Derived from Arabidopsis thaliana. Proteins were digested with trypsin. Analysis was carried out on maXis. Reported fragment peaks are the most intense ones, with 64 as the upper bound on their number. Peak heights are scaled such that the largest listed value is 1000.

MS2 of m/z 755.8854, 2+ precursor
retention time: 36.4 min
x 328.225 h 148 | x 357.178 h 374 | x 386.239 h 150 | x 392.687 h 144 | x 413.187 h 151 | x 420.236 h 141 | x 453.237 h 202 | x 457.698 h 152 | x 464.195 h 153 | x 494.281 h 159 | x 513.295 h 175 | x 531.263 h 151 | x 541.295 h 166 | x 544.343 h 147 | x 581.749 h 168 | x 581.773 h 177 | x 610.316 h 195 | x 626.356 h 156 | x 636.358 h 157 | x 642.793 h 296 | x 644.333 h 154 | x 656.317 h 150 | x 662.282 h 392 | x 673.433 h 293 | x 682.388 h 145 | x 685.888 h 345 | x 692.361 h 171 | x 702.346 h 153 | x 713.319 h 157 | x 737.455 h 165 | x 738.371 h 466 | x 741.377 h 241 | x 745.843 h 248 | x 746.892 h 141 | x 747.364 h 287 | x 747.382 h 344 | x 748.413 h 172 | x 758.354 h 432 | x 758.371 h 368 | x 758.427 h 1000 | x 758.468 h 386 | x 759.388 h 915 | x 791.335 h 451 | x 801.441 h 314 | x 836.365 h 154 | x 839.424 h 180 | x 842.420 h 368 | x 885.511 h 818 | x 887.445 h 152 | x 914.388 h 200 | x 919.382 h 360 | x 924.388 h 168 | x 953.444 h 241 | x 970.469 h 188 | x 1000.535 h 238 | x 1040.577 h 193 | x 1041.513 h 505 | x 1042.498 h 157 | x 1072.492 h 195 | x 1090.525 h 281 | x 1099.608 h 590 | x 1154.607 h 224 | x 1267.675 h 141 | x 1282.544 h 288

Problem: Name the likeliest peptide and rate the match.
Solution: QDLLAQC(cam)GEHLVK
Probability correct: 99%

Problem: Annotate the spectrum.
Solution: 682.388 y6, 842.420 y7, 970.469 y8, 1041.513 y9, 1154.607 y10, 1267.675 y11, 357.178 b3, 541.295 b5, 953.444 y8-NH3, 453.237 b4-NH3, 746.892 parent-H2O²⁺, 747.382 parent-NH3²⁺

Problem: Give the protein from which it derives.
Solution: 26S proteasome non-ATPase regulatory subunit 2 homolog B (RPN1B, Q6XJG8), residues 615 to 627; the same sequence is also encoded elsewhere (other genes: 2).

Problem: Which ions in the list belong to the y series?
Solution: y6, y7, y8, y9, y10 and y11.